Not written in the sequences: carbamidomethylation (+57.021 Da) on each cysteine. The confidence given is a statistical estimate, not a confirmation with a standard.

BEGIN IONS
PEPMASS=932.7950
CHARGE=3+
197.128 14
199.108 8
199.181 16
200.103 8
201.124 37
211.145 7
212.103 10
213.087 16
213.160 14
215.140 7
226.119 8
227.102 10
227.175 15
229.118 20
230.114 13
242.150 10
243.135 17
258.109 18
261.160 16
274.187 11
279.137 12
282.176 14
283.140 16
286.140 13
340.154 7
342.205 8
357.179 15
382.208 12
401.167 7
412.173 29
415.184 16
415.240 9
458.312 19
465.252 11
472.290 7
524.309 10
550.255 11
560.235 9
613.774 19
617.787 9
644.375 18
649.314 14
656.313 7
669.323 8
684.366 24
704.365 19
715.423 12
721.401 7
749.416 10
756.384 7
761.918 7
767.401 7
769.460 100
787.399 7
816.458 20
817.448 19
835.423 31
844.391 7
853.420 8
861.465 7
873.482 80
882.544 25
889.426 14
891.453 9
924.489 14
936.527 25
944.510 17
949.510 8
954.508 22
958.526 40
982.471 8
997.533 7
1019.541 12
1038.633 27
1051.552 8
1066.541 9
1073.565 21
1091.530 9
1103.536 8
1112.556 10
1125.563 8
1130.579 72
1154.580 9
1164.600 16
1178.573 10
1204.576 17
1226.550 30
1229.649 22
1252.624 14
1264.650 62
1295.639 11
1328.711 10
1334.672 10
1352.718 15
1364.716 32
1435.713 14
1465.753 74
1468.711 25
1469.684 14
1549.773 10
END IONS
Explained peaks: {"y2": 274.187, "y4": 458.312, "y6": 644.375, "y7": 715.423, "y8": 816.458, "y9": 873.482, "y10": 944.510, "y11": 1073.565, "y12": 1130.579, "y13": 1229.649, "y14": 1328.711, "b4²⁺": 212.103, "b8": 853.420, "b9": 982.471, "b11": 1226.550, "b11²⁺": 613.774, "y12-H2O": 1112.556, "y23-H2O²⁺": 1178.573, "b6-H2O": 649.314, "b8-H2O": 835.423, "b22-H2O²⁺": 1103.536, "int. AGT": 230.114, "int. GEA": 258.109, "int. VGE": 286.140, "int. IEV": 342.205, "int. VGEA": 357.179}
Sequence: GVHEMLSVEEDIEVVGEAGTAADALVR
Est. probability: 0.99
Other possibilities: nothing close
Mods: none
Formula: C118H194N32O44S
Theoretical neutral mass: 2795.3647 Da
Precursor mass error: -0.6 ppm
Cleavages seen: 15 of 26
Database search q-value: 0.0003

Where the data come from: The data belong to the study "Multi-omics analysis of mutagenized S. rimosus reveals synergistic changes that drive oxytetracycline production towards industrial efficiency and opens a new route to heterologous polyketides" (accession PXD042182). Organism of origin: Streptomyces rimosus subsp. rimosus. Recorded for this sample: material: cells. The digestion used trypsin. The measurements were made on Q Exactive HF. Fragments with a clear isotope pattern were recalculated as singly charged ions.